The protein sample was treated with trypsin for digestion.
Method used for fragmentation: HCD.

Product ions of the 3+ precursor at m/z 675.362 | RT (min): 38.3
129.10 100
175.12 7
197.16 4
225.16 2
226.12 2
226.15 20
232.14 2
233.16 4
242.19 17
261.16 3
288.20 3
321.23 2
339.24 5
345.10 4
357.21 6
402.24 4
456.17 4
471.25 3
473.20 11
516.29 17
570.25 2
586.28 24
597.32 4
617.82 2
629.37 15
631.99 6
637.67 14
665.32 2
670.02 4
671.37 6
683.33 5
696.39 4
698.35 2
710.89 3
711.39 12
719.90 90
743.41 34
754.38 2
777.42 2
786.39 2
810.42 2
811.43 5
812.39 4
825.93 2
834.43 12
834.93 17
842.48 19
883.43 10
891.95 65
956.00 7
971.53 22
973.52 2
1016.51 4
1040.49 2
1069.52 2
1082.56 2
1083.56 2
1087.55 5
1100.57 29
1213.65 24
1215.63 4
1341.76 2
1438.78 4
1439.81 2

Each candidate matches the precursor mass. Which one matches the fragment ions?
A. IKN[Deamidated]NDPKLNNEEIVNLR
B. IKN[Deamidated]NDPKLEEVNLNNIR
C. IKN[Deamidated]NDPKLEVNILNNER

B, IKN[Deamidated]NDPKLEEVNLNNIR.

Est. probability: 0.95
Explained peaks: 175.12 [y1], 225.16 [b2-NH3], 226.15 [int(PK)], 242.19 [b2], 288.20 [y2], 339.24 [int(PKL)], 345.10 [int(N[Deamidated]ND)], 357.21 [b3], 402.24 [y3], 471.25 [b4], 473.20 [int(KN[Deamidated]ND)], 516.29 [y4], 586.28 [b5], 597.32 [int(PKLEE)], 629.37 [y5], 637.67 [y16+++], 665.32 [b6-H2O], 671.37 [y11++], 683.33 [b6], 696.39 [int(PKLEEV)], 698.35 [b12++], 710.89 [y12-H2O++], 711.39 [y12-NH3++], 719.90 [y12++], 743.41 [y6], 777.42 [y13++], 811.43 [b7], 825.93 [y14-NH3++], 834.43 [y14++], 834.93 [y14++ 13C], 842.48 [y7], 883.43 [y15-NH3++], 891.95 [y15++], 956.00 [y16++], 971.53 [y8], 1082.56 [y9-H2O], 1083.56 [y9-H2O 13C], 1100.57 [y9], 1213.65 [y10]